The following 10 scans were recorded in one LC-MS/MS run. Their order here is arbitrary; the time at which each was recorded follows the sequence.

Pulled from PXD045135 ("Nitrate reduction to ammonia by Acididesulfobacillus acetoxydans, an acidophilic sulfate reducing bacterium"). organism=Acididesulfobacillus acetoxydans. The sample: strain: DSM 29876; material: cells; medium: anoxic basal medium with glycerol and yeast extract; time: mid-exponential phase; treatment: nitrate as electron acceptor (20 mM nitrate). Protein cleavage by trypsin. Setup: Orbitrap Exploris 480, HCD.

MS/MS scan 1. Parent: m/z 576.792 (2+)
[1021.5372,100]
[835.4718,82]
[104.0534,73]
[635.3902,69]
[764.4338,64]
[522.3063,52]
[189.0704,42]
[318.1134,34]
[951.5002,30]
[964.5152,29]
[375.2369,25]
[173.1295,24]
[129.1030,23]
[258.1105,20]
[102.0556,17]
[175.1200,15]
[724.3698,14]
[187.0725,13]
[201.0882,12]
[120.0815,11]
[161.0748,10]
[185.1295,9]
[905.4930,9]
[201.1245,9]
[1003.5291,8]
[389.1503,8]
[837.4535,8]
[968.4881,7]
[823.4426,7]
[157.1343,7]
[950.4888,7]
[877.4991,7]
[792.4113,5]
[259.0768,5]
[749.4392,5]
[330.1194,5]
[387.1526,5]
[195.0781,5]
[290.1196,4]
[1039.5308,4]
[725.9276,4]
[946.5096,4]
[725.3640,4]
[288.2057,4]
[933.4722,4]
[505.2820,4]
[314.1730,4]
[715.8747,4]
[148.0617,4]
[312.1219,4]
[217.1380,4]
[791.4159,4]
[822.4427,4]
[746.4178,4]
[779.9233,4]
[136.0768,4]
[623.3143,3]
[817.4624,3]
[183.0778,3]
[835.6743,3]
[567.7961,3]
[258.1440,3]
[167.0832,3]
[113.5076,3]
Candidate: MGEAELFSIR, 99%
Fragment annotation:
ion	m/z
y(9)	1021.5372
y(7)	835.4718
Imm-M	104.0534
y(5)	635.3902
y(6)	764.4338
y(4)	522.3063
b(2)	189.0704
b(3)	318.1134
y(8)	964.5152
y(3)	375.2369
internal SI-CO	173.1295
internal GEA	258.1105
Imm-E	102.0556
y(1)	175.1200
internal GE	187.0725
internal EA	201.0882
Imm-F	120.0815
a(2)	161.0748
internal SI	201.1245
y(9)-H2O	1003.5291
b(4)	389.1503
internal GEAE	387.1526
a(3)	290.1196
y(8)-H2O	946.5096
y(2)	288.2057
y(4)-NH3	505.2820
internal AEL	314.1730
y(6)-H2O	746.4178
y(7)-H2O	817.4624
internal EA-H2O	183.0778
Further peaks fit a co-eluting peptide: IAMITLDYGR [z=2] - b(2) 185.1295, y(5) 623.3143, y(6) 724.3698, y(7) 837.4535, y(8) 968.4881, y(9) 1039.5308
RT: 29.2 min

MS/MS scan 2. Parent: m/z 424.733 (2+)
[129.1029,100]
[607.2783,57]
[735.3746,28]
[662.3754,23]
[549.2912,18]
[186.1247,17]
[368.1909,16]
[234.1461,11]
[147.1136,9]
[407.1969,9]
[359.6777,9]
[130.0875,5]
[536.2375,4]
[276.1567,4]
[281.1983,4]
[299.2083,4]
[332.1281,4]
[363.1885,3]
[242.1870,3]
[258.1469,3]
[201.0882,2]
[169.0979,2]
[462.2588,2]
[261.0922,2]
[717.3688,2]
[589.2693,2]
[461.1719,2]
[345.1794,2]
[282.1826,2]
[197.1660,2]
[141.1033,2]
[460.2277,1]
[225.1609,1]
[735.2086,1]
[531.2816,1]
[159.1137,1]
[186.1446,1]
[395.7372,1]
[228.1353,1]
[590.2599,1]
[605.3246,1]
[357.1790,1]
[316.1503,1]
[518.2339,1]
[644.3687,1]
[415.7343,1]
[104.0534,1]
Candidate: IKAEMEK, 99%
Fragment annotation:
ion	m/z
y(1)-H2O	129.1029
y(5)	607.2783
y(6)	735.3746
y(6)++	368.1909
y(1)	147.1136
y(3)	407.1969
y(6)-NH3++	359.6777
y(1)-NH3	130.0875
y(4)	536.2375
y(2)	276.1567
internal AEM	332.1281
b(2)	242.1870
y(2)-H2O	258.1469
internal AE	201.0882
internal EM	261.0922
y(6)-H2O	717.3688
y(5)-H2O	589.2693
internal AEME	461.1719
internal KAEM	460.2277
b(2)-NH3	225.1609
y(4)-H2O	518.2339
Imm-M	104.0534
Further peaks fit a co-eluting peptide: GKISVESK [z=2] - b(2) 186.1247, y(2) 234.1461, b(3) 299.2083, y(3) 363.1885, y(4) 462.2588, y(5) 549.2912, y(6) 662.3754
RT: 5.6 min

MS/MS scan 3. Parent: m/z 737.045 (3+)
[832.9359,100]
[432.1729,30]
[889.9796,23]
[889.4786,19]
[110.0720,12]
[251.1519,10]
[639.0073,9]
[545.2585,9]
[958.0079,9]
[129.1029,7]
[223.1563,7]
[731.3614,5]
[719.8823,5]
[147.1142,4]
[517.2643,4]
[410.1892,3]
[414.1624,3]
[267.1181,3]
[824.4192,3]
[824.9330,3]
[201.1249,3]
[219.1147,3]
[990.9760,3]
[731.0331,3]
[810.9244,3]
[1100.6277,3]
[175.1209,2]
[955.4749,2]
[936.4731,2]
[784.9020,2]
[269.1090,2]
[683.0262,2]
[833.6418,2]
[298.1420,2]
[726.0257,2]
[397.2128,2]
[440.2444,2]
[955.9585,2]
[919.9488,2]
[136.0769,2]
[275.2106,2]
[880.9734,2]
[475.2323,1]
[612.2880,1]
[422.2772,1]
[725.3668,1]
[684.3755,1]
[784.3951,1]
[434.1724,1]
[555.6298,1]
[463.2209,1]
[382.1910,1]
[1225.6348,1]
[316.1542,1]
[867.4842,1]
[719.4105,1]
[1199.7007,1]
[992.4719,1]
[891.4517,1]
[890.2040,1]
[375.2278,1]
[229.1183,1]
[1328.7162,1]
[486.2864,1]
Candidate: YMHLPEAVITTPMREHQR, 99%
Fragment annotation:
ion	m/z
y(14)++	832.9359
b(3)	432.1729
y(15)++ 13C	889.9796
y(15)++	889.4786
Imm-H	110.0720
internal HL	251.1519
y(16)+++	639.0073
b(4)	545.2585
y(16)++	958.0079
internal HL-CO	223.1563
p-NH3+++	731.3614
y(12)++	719.8823
a(4)	517.2643
b(3)-H2O	414.1624
a(2)	267.1181
y(14)-NH3++	824.4192
p-H2O+++	731.0331
y(1)	175.1209
y(13)++ 13C	784.9020
internal MH	269.1090
internal PEA	298.1420
internal PEAV	397.2128
y(3)	440.2444
Imm-Y	136.0769
y(15)-NH3++	880.9734
y(5)	725.3668
y(11)++	684.3755
y(13)++	784.3951
internal MHL	382.1910
RT: 22.9 min

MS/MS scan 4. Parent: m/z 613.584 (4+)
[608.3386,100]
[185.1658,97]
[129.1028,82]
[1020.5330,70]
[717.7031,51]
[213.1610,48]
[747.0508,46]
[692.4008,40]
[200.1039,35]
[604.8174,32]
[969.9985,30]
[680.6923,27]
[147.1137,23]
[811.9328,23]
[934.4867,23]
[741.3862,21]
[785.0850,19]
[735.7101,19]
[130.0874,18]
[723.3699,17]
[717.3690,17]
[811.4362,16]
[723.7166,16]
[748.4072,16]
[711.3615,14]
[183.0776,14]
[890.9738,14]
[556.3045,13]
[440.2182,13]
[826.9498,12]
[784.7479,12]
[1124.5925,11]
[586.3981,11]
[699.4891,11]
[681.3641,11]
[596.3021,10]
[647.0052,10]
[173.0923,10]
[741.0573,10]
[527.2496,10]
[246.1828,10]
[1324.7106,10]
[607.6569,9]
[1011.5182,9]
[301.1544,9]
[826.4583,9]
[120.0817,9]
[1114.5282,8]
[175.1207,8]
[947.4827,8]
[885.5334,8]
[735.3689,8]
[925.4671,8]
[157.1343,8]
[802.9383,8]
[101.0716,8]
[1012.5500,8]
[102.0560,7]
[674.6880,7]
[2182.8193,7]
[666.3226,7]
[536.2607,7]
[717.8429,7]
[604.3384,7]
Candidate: VLAQTASEAKQAEFTKDMNLKK, 99%
Fragment annotation:
ion	m/z
a(2)	185.1658
y(1)-H2O	129.1028
y(18)++	1020.5330
b(2)	213.1610
y(20)+++	747.0508
internal AQ	200.1039
y(17)++	969.9985
y(18)+++	680.6923
y(1)	147.1137
y(16)++	934.4867
y(21)+++ 13C	785.0850
y(1)-NH3	130.0874
y(19)+++	723.3699
y(6)	748.4072
y(15)++	890.9738
y(21)+++	784.7479
y(17)+++	647.0052
internal TA	173.0923
y(11)	1324.7106
y(18)-H2O++	1011.5182
internal AQT	301.1544
y(14)++	826.4583
Imm-F	120.0817
y(16)-H2O++	925.4671
Imm-Q	101.0716
Imm-E	102.0560
RT: 16.5 min

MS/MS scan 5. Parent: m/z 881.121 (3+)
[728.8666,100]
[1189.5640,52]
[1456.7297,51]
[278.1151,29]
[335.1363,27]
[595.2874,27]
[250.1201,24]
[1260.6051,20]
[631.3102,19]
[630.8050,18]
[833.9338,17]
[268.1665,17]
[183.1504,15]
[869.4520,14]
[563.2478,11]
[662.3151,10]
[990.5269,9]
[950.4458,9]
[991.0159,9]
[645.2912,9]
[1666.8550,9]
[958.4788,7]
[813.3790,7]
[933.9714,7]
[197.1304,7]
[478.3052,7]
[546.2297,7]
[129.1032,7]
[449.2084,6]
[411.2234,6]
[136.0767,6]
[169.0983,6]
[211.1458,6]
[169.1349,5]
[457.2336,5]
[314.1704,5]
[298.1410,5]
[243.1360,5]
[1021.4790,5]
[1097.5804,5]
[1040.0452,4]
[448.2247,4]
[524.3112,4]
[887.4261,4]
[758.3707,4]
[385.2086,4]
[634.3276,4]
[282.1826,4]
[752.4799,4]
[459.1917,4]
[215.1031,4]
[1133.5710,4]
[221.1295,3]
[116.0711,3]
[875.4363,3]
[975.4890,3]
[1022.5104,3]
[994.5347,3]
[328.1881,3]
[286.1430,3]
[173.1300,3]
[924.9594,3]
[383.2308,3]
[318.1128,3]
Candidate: NYGLDVLEAPIPVAPAAHYMMGGVR, 99%
Fragment annotation:
ion	m/z
y(14)++	728.8666
y(11)	1189.5640
y(14)	1456.7297
b(2)	278.1151
b(3)	335.1363
y(11)++	595.2874
a(2)	250.1201
y(12)	1260.6051
y(12)++ 13C	631.3102
y(12)++	630.8050
y(16)++	833.9338
internal PVA	268.1665
internal PI-CO	183.1504
y(17)++	869.4520
b(5)	563.2478
b(6)	662.3151
y(19)++	990.5269
y(8)	950.4458
b(6)-NH3	645.2912
y(16)	1666.8550
y(7)	813.3790
y(18)++	933.9714
internal PV	197.1304
internal PIPVA	478.3052
b(5)-NH3	546.2297
internal YGLD	449.2084
internal LEAP	411.2234
Imm-Y	136.0767
internal AP	169.0983
internal PI	211.1458
internal PV-CO	169.1349
internal DVLE	457.2336
internal LEA	314.1704
internal EAP	298.1410
internal LE	243.1360
y(9)	1021.4790
y(21)++	1097.5804
y(20)++	1040.0452
b(4)	448.2247
b(8)-NH3	887.4261
b(7)-NH3	758.3707
internal GLDV	385.2086
internal API	282.1826
internal DV	215.1031
p-NH3+++	875.4363
b(9)	975.4890
internal LDV	328.1881
internal GLD	286.1430
y(18)-H2O++	924.9594
b(3)-NH3	318.1128
RT: 39.0 min

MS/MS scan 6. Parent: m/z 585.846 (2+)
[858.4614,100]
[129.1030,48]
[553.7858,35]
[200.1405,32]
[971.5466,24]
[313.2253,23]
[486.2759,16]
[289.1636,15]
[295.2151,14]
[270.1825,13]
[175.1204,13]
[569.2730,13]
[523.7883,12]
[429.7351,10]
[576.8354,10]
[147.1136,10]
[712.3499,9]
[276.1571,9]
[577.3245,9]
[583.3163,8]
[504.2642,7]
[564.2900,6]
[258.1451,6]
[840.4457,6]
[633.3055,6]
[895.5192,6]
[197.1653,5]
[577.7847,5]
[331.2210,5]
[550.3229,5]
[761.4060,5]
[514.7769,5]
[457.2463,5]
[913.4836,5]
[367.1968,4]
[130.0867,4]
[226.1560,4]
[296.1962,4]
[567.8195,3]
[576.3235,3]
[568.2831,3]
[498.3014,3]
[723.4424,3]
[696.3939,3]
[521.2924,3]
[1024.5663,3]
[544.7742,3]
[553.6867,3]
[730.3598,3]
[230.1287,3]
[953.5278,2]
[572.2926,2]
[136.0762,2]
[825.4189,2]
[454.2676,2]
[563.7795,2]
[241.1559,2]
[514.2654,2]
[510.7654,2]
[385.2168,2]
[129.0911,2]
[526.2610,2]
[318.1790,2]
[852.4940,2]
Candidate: AKLPKEVEEK, 99%
Fragment annotation:
ion	m/z
y(7)	858.4614
y(1)-H2O	129.1030
b(2)	200.1405
y(8)	971.5466
b(3)	313.2253
y(8)++	486.2759
b(3)-H2O	295.2151
y(7)++	429.7351
p-H2O++	576.8354
y(1)	147.1136
internal PKEVEE	712.3499
y(2)	276.1571
p-NH3++	577.3245
y(4)	504.2642
y(2)-H2O	258.1451
y(7)-H2O	840.4457
y(5)	633.3055
b(8)	895.5192
y(9)++	550.3229
y(6)	761.4060
y(1)-NH3	130.0867
internal PK	226.1560
b(3)-NH3	296.1962
b(9)	1024.5663
y(8)-H2O	953.5278
internal PKEV	454.2676
RT: 6.4 min

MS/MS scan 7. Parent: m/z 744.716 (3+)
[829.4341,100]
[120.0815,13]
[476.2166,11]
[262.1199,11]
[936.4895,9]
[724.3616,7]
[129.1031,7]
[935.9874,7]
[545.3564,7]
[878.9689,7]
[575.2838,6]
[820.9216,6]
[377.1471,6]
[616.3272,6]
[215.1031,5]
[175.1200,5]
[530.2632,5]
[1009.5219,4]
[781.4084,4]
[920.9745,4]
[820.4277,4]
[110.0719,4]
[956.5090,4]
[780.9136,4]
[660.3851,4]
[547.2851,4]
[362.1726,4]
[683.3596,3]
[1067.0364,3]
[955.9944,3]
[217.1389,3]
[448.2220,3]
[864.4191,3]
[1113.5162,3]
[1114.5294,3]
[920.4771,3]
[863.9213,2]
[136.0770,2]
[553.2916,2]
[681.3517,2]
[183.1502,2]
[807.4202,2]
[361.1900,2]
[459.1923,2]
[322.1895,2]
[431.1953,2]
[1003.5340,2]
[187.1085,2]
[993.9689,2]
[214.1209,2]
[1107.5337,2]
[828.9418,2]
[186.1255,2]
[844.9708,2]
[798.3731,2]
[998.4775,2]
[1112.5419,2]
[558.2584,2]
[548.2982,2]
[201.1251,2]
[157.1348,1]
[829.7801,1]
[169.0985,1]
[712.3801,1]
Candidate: VDFNVPLSEGGQITDDTRIR, 99%
Fragment annotation:
ion	m/z
y(15)++	829.4341
Imm-F	120.0815
b(4)	476.2166
internal FN	262.1199
y(17)++ 13C	936.4895
y(13)++	724.3616
y(17)++	935.9874
y(4)	545.3564
y(16)++	878.9689
b(5)	575.2838
y(15)-NH3++	820.9216
internal DFN	377.1471
y(11)++	616.3272
b(2)	215.1031
y(1)	175.1200
y(18)++	1009.5219
y(14)++ 13C	781.4084
y(15)-H2O++	820.4277
y(14)++	780.9136
y(5)	660.3851
b(3)	362.1726
y(19)++	1067.0364
a(4)	448.2220
internal FNV	361.1900
b(4)-NH3	459.1923
a(2)	187.1085
internal NV	214.1209
internal NV-CO	186.1255
b(5)-NH3	558.2584
internal LS	201.1251
RT: 28.1 min

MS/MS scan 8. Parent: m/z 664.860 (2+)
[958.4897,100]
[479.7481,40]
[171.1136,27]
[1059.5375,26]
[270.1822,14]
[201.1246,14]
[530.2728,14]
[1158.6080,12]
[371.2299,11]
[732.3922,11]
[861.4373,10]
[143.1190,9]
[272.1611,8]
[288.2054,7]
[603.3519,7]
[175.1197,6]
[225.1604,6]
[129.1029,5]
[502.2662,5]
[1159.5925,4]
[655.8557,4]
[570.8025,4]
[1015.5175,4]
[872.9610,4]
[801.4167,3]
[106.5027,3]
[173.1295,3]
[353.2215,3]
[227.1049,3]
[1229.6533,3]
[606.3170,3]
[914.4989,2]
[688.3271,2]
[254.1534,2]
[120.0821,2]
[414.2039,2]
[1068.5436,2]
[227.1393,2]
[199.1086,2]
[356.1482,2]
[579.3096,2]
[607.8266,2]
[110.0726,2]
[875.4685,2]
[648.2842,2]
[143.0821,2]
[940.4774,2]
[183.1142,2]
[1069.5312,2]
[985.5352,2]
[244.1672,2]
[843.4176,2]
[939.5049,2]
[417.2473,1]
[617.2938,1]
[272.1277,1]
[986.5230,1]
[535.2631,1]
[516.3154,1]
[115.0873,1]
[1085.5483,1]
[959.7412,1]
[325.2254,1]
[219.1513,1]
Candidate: VAVTPEESVEIR, 99%
Fragment annotation:
ion	m/z
y(8)	958.4897
y(8)++	479.7481
b(2)	171.1136
y(9)	1059.5375
b(3)	270.1822
internal VT	201.1246
y(9)++	530.2728
y(10)	1158.6080
b(4)	371.2299
y(6)	732.3922
y(7)	861.4373
a(2)	143.1190
internal AVT	272.1611
y(2)	288.2054
y(5)	603.3519
y(1)	175.1197
p-H2O++	655.8557
y(10)-H2O++	570.8025
internal VT-CO	173.1295
b(4)-H2O	353.2215
internal PE	227.1049
y(11)	1229.6533
y(11)-H2O++	606.3170
internal AVT-H2O	254.1534
internal TP	199.1086
internal PEE	356.1482
y(8)-H2O	940.4774
internal VT-H2O	183.1142
y(7)-H2O	843.4176
y(3)	417.2473
y(4)	516.3154
RT: 19.0 min

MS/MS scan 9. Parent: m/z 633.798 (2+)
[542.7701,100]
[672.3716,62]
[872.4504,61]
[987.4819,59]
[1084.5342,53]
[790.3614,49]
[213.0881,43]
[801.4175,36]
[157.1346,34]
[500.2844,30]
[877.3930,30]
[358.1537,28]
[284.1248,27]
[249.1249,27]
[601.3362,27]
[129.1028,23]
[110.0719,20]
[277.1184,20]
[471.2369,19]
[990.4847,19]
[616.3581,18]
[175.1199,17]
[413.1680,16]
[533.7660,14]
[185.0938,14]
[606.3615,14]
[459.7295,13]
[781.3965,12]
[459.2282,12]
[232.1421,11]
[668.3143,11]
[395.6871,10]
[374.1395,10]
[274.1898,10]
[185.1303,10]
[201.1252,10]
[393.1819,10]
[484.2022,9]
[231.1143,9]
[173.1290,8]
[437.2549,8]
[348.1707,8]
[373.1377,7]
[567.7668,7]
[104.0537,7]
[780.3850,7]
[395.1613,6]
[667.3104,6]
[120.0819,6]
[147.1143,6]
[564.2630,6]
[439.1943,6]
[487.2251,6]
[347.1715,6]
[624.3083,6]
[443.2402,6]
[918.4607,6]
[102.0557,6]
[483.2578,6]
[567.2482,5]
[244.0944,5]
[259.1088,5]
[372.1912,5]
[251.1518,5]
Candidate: EFLSPENSESK, 99%
Fragment annotation:
ion	m/z
y(7)	790.3614
y(8)	877.3930
a(2)	249.1249
y(1)-H2O	129.1028
b(2)	277.1184
y(9)	990.4847
b(4)-H2O	459.2282
y(7)++	395.6871
Imm-F	120.0819
y(1)	147.1143
y(5)	564.2630
y(8)++	439.1943
y(9)-NH3++	487.2251
a(1)	102.0557
b(2)-H2O	259.1088
b(3)-H2O	372.1912
RT: 14.7 min

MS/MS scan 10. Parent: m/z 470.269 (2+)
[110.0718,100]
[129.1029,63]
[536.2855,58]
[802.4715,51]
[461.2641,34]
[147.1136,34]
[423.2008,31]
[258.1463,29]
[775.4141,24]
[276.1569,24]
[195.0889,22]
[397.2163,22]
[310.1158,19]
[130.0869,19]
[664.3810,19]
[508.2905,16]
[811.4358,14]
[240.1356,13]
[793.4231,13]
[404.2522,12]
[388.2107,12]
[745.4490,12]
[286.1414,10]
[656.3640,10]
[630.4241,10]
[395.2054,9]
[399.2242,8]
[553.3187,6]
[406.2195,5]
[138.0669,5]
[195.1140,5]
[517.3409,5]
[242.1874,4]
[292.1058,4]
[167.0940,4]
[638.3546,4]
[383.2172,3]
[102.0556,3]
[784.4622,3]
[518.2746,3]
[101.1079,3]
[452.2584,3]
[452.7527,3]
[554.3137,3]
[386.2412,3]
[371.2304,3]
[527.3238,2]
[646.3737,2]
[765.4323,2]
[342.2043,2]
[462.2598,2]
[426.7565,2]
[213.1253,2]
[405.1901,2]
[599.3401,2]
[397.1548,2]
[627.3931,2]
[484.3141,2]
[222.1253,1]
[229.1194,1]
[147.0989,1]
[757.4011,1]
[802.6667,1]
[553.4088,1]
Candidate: HGDLLKEK, 99%
Fragment annotation:
ion	m/z
Imm-H	110.0718
y(1)-H2O	129.1029
b(5)	536.2855
y(7)	802.4715
p-H2O++	461.2641
y(1)	147.1136
b(4)	423.2008
y(2)-H2O	258.1463
b(7)-H2O	775.4141
y(2)	276.1569
b(2)	195.0889
b(7)++	397.2163
b(3)	310.1158
y(1)-NH3	130.0869
b(6)	664.3810
a(5)	508.2905
b(7)	793.4231
y(3)	404.2522
b(7)-H2O++	388.2107
y(6)	745.4490
internal GDL	286.1414
y(5)	630.4241
a(4)	395.2054
internal GDLL	399.2242
y(4)	517.3409
internal LK	242.1874
b(3)-H2O	292.1058
a(2)	167.0940
Imm-E	102.0556
y(7)-H2O	784.4622
b(5)-H2O	518.2746
Imm-K	101.1079
y(3)-H2O	386.2412
internal LKE	371.2304
b(6)-H2O	646.3737
a(7)	765.4323
internal DLL	342.2043
b(4)-H2O	405.1901
internal LLKE	484.3141
internal DL	229.1194
RT: 5.9 min